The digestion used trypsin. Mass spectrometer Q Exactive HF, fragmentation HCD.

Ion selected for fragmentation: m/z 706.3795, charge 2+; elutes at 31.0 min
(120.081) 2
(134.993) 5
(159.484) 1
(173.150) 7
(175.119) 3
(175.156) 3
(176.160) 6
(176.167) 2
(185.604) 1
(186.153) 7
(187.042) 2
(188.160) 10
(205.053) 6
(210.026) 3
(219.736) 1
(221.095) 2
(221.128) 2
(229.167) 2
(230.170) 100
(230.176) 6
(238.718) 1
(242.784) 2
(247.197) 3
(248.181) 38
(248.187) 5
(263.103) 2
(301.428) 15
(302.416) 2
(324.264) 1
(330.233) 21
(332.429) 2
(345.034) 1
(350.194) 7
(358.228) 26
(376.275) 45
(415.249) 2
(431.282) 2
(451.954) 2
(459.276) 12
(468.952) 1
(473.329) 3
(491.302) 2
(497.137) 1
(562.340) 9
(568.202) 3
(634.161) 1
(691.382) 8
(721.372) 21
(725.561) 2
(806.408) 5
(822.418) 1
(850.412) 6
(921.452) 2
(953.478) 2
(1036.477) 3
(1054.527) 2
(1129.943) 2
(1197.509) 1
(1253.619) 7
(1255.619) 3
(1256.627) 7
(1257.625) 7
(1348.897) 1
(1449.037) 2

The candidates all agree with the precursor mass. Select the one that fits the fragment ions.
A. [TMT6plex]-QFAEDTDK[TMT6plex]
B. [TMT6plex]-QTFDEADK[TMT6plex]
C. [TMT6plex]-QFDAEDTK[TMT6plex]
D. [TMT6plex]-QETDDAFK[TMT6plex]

Best fit: B
The b and y ion matches total 6 for A, 13 for B, 4 for C and 4 for D.

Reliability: 99%
Matched peaks: 120.081 (imm F); 230.170 (intact tag); 330.233 (a(1)); 358.228 (b(1)); 376.275 (y(1)); 431.282 (a(2)); 459.276 (b(2)); 491.302 (y(2)); 562.340 (y(3)); 691.382 (y(4)); 721.372 (b(4)); 806.408 (y(5)); 822.418 (a(5)); 850.412 (b(5)); 921.452 (b(6)); 953.478 (y(6)); 1036.477 (b(7)); 1054.527 (y(7))